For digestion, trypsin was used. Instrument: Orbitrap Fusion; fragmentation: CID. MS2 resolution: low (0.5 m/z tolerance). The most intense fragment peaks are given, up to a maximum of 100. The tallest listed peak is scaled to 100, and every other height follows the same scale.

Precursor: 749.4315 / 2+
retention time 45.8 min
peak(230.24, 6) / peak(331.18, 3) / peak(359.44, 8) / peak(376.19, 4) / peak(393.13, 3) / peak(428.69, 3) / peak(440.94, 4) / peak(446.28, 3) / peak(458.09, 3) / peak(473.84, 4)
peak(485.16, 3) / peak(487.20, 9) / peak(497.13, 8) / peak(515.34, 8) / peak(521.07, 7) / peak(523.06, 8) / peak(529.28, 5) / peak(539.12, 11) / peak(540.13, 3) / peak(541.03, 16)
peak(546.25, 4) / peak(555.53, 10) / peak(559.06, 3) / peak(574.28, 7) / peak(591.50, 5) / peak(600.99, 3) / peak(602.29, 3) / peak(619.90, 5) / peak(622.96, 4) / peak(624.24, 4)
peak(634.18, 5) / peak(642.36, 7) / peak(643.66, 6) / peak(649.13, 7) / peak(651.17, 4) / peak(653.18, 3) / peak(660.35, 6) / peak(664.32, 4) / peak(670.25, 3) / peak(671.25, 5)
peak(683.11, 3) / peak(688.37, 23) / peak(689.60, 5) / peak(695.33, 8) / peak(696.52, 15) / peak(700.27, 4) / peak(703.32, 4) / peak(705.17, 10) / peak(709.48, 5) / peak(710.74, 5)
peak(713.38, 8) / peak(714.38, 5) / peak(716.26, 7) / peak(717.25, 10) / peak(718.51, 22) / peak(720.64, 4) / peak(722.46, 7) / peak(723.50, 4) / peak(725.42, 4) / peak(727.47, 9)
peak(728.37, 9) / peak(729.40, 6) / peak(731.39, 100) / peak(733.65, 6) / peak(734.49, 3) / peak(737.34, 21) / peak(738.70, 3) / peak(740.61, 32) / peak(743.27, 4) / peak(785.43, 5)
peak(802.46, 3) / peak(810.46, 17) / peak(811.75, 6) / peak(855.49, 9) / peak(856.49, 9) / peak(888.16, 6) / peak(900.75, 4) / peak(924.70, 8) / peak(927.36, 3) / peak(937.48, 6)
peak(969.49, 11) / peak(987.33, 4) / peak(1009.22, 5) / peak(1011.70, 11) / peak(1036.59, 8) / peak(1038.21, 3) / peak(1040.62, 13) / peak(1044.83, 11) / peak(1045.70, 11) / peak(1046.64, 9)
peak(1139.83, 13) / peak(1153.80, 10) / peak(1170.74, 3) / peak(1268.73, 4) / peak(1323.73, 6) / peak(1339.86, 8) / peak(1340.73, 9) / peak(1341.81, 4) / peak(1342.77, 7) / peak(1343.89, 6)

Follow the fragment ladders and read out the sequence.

The precursor ion at m/z 749.4315 carries charge 2+, so its neutral mass is 1496.848 Da.

For the y series, read from the C-terminus and start from water plus a proton (19.018):
y 529.28: +510.26 = a gap, not read here
y 713.38: +184.10 = a mass that would fit A + L/I, or P + S
y 810.46: +97.08 = P
y 924.70: +114.24 = N
y 1011.70: +87.00 = S
y 1139.83: +128.13 = Q
The whole peptide (MH+) lies 358.03 above the last y ion, matching E with the terminal +229.16

The b ladder begins at 1.007 (a proton) and is read from the N-terminus:
b1 359.44: +358.43 = E with the terminal +229.16
b2 487.20: +127.76 = Q
b3 574.28: +87.08 = S
b4 688.37: +114.09 = N
b5 785.43: +97.06 = P
b7 969.49: +184.06 = a mass that would fit A + L/I, or P + S
b8 1040.62: +71.13 = A
b9 1153.80: +113.18 = L/I
b 1323.73: +169.93 = a mass that would fit A + V, or G + L/I
Taking water and the last b ion from MH+ leaves 156.12 = R

Combined: [TMT6plex]-EQSNP<gap 184.06>AL<gap 169.93>R. These steps give only the mass of each gap. L stands for leucine or isoleucine, which have the same mass.

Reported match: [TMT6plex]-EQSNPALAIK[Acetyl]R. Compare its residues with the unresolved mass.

184.06 Da is AL, whose residues add up to 184.121.
169.93 Da is K[Acetyl], whose residues add up to 170.106.
The whole peptide comes to 1496.851 Da, against 1496.848 measured.

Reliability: high, 99%
Assigned peaks: precursor-H2O++ 740.61; b4 688.37; y7 810.46; y6-NH3 696.52; b8 1040.62; y10 1139.83; b7 969.49; y9 1011.70; b9 1153.80; b2 487.20; y6 713.38; b1 359.44; y8 924.70; b3 574.28; a4 660.35; b10 1323.73; y4 529.28; b4-NH3 671.25; b5 785.43; y6 iso1 714.38; a1 331.18